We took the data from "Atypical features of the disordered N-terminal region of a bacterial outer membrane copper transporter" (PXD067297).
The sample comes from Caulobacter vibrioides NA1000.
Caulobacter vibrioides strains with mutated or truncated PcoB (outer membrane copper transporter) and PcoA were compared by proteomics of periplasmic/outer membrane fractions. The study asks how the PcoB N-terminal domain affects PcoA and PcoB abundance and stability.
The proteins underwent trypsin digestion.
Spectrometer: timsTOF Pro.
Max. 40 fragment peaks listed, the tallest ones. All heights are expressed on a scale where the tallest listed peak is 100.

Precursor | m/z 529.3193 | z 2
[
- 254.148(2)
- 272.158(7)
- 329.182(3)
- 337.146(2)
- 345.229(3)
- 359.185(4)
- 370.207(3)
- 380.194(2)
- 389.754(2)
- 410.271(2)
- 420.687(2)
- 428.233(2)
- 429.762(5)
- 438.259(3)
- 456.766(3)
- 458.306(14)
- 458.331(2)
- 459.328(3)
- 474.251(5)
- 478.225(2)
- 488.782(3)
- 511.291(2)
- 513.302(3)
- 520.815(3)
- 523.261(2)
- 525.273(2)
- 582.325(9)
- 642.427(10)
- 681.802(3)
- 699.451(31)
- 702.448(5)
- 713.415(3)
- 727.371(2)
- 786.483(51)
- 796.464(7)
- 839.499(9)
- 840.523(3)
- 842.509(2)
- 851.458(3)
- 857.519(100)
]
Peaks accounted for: y3 345.229, y4 458.306, y6 642.427, y7 699.451, y8 786.483, y9 857.519, b3 272.158, b8 713.415, y9-H2O 839.499, b3-H2O 254.148, b6-H2O 511.291, b7-H2O 582.325, p-NH3++ 520.815, int IASG 329.182
Possible peptides:
1. SIASGLALIGR [0.99]
Precursor mass error: -4.8 ppm | Bond coverage: 6 of 10 | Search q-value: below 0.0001 | Termini: one end was not made by the enzyme